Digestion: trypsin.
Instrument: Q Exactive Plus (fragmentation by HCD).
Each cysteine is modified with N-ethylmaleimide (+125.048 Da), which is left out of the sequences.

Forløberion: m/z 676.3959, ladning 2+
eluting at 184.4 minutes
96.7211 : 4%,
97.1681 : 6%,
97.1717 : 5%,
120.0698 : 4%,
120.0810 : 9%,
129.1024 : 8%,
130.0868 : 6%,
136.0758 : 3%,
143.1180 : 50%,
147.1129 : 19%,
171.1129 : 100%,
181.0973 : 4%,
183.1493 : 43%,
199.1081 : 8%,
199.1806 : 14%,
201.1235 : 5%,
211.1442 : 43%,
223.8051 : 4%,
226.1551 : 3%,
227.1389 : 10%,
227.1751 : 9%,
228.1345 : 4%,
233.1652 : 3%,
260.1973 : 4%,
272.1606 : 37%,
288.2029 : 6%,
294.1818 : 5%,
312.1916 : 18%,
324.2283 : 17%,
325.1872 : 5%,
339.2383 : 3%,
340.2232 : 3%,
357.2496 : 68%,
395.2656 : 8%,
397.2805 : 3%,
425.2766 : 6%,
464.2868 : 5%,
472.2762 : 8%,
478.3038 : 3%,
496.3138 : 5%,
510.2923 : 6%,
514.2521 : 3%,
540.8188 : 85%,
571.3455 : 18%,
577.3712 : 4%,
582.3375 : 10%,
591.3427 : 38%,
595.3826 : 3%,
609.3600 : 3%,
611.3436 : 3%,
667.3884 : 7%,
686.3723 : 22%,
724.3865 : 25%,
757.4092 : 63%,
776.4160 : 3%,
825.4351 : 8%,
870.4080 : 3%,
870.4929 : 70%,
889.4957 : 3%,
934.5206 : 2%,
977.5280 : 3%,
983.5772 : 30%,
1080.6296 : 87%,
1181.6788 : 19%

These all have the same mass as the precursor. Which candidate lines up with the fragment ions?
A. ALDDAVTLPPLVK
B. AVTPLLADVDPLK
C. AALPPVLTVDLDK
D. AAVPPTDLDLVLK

Option B: AVTPLLADVDPLK. b and y ion matches: 1 for A, 16 for B, 1 for C and 2 for D.

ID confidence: 0.99
Peak labels:
- 147.1129: y1
- 260.1973: y2
- 357.2496: y3
- 472.2762: y4
- 571.3455: y5
- 686.3723: y6
- 757.4092: y7
- 870.4929: y8
- 983.5772: y9
- 1080.6296: y10
- 540.8188: y10++
- 1181.6788: y11
- 591.3427: y11++
- 171.1129: b2
- 272.1606: b3
- 595.3826: b6
- 129.1024: y1-H2O
- 130.0868: y1-NH3
- 339.2383: y3-H2O
- 340.2232: y3-NH3
- 582.3375: y11-H2O++
- 464.2868: b5-H2O
- 577.3712: b6-H2O
- 977.5280: b10-H2O
- 143.1180: a2
- 667.3884: prec-H2O++
- 181.0973: internal TP-H2O
- 183.1493: internal PL-CO
- 199.1081: internal TP
- 199.1806: internal LL-CO
- 201.1235: internal VT
- 211.1442: internal PL
- 227.1751: internal LL
- 294.1818: internal TPL-H2O
- 312.1916: internal TPL
- 324.2283: internal PLL
- 395.2656: internal PLLA
- 425.2766: internal TPLL
- 510.2923: internal PLLAD
- 609.3600: internal PLLADV